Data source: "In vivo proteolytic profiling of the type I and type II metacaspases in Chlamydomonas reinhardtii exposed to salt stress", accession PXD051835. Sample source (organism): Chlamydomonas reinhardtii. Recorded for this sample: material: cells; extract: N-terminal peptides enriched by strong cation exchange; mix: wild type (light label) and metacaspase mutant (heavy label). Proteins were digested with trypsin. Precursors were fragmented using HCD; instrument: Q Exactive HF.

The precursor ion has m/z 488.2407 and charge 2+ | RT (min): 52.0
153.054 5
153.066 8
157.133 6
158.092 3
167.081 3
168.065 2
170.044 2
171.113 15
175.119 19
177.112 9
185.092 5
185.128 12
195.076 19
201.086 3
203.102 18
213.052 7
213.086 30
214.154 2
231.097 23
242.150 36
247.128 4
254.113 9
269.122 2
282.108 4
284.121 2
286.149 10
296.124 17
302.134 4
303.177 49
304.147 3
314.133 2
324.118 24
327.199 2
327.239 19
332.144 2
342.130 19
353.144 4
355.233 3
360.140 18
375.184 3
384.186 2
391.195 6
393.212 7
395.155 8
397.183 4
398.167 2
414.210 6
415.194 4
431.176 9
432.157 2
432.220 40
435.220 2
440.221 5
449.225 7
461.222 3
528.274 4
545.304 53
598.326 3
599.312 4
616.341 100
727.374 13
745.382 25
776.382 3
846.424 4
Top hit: (ac)-STEALEQR (99%)
Formula: C39H66N12O17; Backbone bonds with an ion: 7 of 7; Source protein: Proton pump-interactor 1 (CHLRE_03g194350v5, A0A2K3DYI3); Protein positions: 2-9; Organism: Chlamydomonas reinhardtii; Precursor neutral mass: 974.467 Da; Residues the ladder does not order: none
Assigned peaks:
y1: 175.119
y2: 303.177
y3: 432.220
y4: 545.304
y5: 616.341
y6: 745.382
y7: 846.424
b2: 231.097
b3: 360.140
b4: 431.176
y1-17: 158.092
y2-17: 286.149
y3-18: 414.210
y3-17: 415.194
y4-17: 528.274
y5-18: 598.326
y5-17: 599.312
y6-18: 727.374
b2-18: 213.086
b3-18: 342.130
a2: 203.102
a3: 332.144
internal AL-28: 157.133
internal AL: 185.128
internal EA: 201.086
internal TEA: 302.134